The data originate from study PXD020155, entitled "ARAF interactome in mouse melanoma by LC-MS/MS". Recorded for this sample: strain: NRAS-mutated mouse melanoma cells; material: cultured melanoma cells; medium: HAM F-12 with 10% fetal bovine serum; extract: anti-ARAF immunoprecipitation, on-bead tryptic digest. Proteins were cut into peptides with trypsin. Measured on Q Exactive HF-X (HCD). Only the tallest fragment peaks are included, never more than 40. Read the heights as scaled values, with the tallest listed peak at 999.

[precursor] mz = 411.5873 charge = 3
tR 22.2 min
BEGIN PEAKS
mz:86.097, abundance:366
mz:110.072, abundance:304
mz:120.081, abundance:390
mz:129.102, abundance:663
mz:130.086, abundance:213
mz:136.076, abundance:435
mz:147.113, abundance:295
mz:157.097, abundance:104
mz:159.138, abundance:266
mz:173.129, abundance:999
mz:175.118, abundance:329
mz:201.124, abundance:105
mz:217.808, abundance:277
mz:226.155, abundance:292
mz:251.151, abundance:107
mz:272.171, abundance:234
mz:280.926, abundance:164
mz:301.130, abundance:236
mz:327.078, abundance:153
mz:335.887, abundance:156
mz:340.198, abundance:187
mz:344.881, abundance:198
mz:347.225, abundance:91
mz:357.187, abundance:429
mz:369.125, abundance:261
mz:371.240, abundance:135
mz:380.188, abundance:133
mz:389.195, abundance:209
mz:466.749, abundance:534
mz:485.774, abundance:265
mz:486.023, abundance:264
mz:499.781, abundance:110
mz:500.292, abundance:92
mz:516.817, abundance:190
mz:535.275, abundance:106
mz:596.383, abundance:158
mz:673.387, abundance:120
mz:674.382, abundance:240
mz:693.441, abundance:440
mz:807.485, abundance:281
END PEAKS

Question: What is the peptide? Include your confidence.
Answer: {"SIPKNPPVRPK": 0.99}

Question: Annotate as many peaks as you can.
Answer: 147.11 y(1) | 596.38 y(5) | 693.44 y(6) | 347.23 y(6)^2 | 807.49 y(7) | 516.82 y(9)^2 | 344.88 y(9)^3 | 201.12 b(2) | 129.10 y(1)-H2O | 130.09 y(1)-NH3 | 226.16 y(2)-H2O | 173.13 a(2) | 340.20 PKN internal | 86.10 L/I immonium